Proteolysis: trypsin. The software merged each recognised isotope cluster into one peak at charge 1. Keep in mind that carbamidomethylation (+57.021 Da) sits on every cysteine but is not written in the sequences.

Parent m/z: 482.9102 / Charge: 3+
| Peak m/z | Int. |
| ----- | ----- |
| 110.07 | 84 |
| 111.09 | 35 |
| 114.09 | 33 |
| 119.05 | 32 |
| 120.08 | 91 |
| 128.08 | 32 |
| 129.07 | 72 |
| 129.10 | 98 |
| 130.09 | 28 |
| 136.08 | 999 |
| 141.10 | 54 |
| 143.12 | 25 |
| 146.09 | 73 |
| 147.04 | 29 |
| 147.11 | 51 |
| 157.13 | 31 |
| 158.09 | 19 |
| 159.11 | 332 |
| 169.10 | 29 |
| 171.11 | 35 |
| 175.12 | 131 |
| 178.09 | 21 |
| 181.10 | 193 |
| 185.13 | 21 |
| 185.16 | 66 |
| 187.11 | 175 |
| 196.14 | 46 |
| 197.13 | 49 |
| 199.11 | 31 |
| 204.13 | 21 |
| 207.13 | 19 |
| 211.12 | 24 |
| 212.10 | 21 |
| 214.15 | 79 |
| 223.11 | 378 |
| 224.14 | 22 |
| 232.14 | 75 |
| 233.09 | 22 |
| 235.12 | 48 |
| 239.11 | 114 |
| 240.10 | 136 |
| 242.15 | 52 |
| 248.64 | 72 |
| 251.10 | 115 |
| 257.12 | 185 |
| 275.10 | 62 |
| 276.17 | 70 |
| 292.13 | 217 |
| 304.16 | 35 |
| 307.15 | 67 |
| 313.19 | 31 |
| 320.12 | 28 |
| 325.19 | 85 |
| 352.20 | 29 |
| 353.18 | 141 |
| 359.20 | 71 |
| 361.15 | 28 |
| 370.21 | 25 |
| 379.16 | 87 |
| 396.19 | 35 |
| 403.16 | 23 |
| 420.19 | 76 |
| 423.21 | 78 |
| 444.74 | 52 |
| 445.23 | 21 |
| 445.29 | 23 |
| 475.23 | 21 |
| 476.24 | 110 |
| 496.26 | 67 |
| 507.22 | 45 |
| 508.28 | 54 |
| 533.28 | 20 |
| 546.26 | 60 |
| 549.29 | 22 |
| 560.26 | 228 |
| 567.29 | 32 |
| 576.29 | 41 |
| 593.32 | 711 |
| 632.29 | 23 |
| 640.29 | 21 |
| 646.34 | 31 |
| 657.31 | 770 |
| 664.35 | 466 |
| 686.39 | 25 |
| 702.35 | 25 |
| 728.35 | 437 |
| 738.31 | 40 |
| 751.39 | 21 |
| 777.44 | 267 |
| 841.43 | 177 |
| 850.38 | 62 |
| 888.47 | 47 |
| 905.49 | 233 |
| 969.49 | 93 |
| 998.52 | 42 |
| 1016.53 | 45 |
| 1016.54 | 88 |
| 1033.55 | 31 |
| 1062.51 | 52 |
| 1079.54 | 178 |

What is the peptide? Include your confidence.
VSYQQIAPHM[Oxidation]TR
Assignment confidence: almost certain, 99%
Next best: none

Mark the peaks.
- H immonium, 110.07
- Y immonium, 136.08
- y1-NH3, 158.09
- a2, 159.11
- b2-H2O, 169.10
- y1, 175.12
- b2, 187.11
- y3 2+, 212.10
- y2, 276.17
- QIA internal, 313.19
- y3-CH4SO, 359.20
- SYQ-H2O internal, 361.15
- QQI internal, 370.21
- SYQ internal, 379.16
- YQQ internal, 420.19
- y8-H2O 2+, 476.24
- y4-CH4SO, 496.26
- SYQQ internal, 507.22
- y4, 560.26
- y5-CH4SO, 593.32
- y5-NH3, 640.29
- y5, 657.31
- y6-CH4SO, 664.35
- y6, 728.35
- y7-CH4SO, 777.44
- y7, 841.43
- y8-CH4SO, 905.49
- y8, 969.49
- y9-CH4SO, 1033.55
- y9-H2O, 1079.54

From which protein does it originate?
DnaJ homolog subfamily A member 2 (SFRICE015690.2, A0A2H1W8L9, Spodoptera frugiperda), residues 164 to 175; number of other genes with the same peptide: 1.